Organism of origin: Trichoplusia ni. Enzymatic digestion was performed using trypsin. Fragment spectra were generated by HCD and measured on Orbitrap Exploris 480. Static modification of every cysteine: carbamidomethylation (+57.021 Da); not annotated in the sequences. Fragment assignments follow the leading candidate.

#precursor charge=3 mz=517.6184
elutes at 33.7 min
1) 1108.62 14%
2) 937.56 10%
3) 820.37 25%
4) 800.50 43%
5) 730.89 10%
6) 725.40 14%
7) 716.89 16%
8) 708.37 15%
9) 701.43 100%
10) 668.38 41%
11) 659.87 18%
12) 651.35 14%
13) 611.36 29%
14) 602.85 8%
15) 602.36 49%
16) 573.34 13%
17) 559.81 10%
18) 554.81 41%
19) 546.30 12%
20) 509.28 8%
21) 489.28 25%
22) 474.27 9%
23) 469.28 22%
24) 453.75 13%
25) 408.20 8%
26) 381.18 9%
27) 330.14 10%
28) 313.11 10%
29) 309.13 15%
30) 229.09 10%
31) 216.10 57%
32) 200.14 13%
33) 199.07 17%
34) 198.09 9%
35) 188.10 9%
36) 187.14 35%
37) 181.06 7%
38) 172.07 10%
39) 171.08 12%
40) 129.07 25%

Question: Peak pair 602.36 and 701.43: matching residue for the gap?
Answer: Peak-to-peak difference 99.07; matches valine (V), residue mass 99.07.

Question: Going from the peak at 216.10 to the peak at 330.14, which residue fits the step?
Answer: The gap equals 114.04 and corresponds to asparagine (N), which has a residue mass of 114.04.

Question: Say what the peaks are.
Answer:
| m/z | ion |
|---|---|
| 489.28 | y4 |
| 602.36 | y5 |
| 701.43 | y6 |
| 800.50 | y7 |
| 937.56 | y8 |
| 469.28 | y8^2+ |
| 1108.62 | y10 |
| 554.81 | y10^2+ |
| 611.36 | y11^2+ |
| 668.38 | y12^2+ |
| 725.40 | y13^2+ |
| 216.10 | b2 |
| 330.14 | b3 |
| 546.30 | y10-17^2+ |
| 602.85 | y11-17^2+ |
| 659.87 | y12-17^2+ |
| 716.89 | y13-17^2+ |
| 198.09 | b2-18 |
| 199.07 | b2-17 |
| 313.11 | b3-17 |
| 188.10 | a2 |
| 172.07 | GN internal |
| 229.09 | NN internal |
| 309.13 | GNH internal |
| 408.20 | GNHV internal |

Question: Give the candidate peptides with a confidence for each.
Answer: TNNLGNHVVIARDK (0.99)

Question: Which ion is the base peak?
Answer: The signal at m/z 701.43 corresponds to y6, namely the last 6 residues (VIARDK), charge 1+.

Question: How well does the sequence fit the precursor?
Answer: The m/z calculates to 517.6181, so the error is +0.6 ppm.

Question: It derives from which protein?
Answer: Large ribosomal subunit protein eL22 (LOC113495020, A0A7E5VM49), residues 73 to 86.

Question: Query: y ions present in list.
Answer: y4, y5, y6, y7, y8, y10, y11, y12 and y13.